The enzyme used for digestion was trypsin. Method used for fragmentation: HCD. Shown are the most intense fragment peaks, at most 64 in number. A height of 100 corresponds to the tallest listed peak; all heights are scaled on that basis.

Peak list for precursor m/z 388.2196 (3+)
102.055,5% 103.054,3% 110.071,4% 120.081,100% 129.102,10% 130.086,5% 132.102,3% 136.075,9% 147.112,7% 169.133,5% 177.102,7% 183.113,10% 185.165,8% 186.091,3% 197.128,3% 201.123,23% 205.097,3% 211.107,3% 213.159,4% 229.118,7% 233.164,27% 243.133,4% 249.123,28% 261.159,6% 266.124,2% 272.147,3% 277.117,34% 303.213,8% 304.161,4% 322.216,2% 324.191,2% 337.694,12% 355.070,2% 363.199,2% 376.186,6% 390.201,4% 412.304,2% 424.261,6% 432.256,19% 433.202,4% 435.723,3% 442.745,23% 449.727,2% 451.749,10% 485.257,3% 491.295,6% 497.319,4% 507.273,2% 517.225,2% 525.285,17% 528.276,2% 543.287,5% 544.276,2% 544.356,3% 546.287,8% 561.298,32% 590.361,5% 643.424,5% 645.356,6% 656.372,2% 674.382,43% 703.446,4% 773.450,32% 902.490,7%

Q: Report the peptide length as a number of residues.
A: It has 9 residues.

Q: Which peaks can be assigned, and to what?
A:
120.081 → Imm-F
674.382 → y5
277.117 → int. FE
561.298 → y4
773.450 → y6
249.123 → int. FE-CO
233.164 → a2
201.123 → int. EV-CO
442.745 → y7-H2O 2+
432.256 → y3
525.285 → y8 2+
337.694 → y5 2+
129.102 → y1-H2O
451.749 → y7 2+
303.213 → y2
185.165 → int. VL-CO
902.490 → y7
147.112 → y1
229.118 → int. EV
376.186 → int. FEV
261.159 → b2
102.055 → Imm-E
130.086 → y1-NH3
543.287 → y4-H2O
213.159 → int. VL
243.133 → int. LE
390.201 → b3
211.107 → int. EV-H2O
272.147 → y4-H2O 2+
544.276 → y4-NH3
656.372 → y5-H2O
528.276 → int. LEER

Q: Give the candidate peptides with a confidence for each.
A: LFEVLEERK
Confidence: 0.99
Not ruled out: -

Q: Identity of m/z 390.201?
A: m/z 390.201 is assigned as b3, that is, the first 3 residues (LFE), charge 1+.

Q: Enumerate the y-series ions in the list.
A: y1, y2, y3, y4, y5, y6, y7 and y8.

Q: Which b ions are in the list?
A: b2 and b3.

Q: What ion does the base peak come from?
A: The peak at m/z 120.081 is assigned to Imm-F, which represents the immonium ion of phenylalanine.